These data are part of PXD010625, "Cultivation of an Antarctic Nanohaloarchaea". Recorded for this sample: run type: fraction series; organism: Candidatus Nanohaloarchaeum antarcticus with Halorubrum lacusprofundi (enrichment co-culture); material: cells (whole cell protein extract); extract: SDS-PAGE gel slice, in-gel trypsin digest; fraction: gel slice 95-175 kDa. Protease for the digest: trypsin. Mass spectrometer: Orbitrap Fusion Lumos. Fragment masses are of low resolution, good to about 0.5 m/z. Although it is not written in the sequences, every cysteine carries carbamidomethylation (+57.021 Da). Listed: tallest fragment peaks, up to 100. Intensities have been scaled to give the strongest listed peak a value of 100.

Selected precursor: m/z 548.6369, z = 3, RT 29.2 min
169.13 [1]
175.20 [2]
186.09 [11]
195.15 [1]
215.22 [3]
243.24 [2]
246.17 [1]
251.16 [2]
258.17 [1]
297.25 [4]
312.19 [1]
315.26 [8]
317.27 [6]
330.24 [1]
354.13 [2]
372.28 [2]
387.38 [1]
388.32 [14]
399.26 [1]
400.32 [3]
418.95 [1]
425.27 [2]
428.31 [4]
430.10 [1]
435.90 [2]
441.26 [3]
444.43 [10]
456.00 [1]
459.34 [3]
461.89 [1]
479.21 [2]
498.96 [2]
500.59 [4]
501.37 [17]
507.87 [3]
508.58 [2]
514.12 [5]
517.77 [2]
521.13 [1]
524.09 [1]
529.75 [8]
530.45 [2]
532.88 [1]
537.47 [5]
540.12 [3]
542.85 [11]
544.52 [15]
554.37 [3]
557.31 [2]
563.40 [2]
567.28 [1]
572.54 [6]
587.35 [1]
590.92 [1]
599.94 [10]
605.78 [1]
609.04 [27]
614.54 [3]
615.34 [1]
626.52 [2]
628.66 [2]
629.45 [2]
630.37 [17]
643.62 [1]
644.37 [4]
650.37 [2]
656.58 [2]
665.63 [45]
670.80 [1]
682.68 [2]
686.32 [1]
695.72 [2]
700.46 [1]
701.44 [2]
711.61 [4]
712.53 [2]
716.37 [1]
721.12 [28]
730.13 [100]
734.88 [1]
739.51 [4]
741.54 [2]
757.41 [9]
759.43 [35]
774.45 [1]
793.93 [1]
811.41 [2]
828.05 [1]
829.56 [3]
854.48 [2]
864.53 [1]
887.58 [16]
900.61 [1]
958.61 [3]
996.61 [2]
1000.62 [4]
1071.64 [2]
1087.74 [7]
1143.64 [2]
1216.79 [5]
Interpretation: GKEIESLKEELAAAR
Estimated probability: 99%
Formula: C70H122N20O25
Error: -0.1 ppm
Intensity explained: 75%
Measured neutral mass: 1642.889 Da
Order not fixed by the main ion series: G1-K2, A13-R15
Marked peaks: 730.13 y13++, 665.63 y12++, 759.43 y7, 721.12 y13-H2O++, 609.04 y11++, 630.37 y6, 501.37 y5, 887.58 y8, 544.52 y10++, 388.32 y4, 186.09 b2, 542.85 precursor-H2O+++, 599.94 y11-H2O++, 444.43 y8++, 757.41 b7, 315.26 b3, 1087.74 y10, 572.54 b10++, 317.27 y3, 1216.79 y11, 428.31 b4, 1000.62 y9, 739.51 b7-H2O, 644.37 b6, 297.25 b3-H2O, 507.87 b9++, 557.31 b5, 1143.64 b10, 498.96 b9-H2O++